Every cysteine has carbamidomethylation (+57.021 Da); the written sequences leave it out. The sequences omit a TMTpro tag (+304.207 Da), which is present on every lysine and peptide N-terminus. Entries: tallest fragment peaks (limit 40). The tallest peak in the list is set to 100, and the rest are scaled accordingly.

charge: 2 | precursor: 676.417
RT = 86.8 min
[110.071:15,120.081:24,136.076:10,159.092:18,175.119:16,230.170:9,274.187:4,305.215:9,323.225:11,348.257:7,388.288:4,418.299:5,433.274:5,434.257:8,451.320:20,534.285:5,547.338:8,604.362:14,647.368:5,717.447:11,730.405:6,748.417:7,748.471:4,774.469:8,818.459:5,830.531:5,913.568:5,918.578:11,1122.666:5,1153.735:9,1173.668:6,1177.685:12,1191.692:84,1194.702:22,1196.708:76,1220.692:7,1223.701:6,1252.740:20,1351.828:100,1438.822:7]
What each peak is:
y1 +R 175.119
y2 +V 274.187
y6 748.471
y8 +AV 918.578
b1 +E 434.257
b3 +AV 604.362
b4 +I 717.447
b5 +L 830.531
b6-H2O 913.568
p 1351.828
imm. F 120.081
whole tag 305.215
Likeliest peptide: EAVILTFVR (prob. 99%)
Mods: only the fixed ones
Explained intensity: 34%
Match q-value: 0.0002
Protein match: DNA-binding protein SMUBP-2 (Ighmbp2, Q9EQN5)
Taxon: Rattus norvegicus
Precursor neutral mass: 1350.819 Da

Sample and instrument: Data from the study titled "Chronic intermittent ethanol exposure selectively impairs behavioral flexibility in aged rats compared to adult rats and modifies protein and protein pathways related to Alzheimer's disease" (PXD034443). Taxonomy: Rattus norvegicus. Digest: trypsin. MS instrument: Q Exactive HF.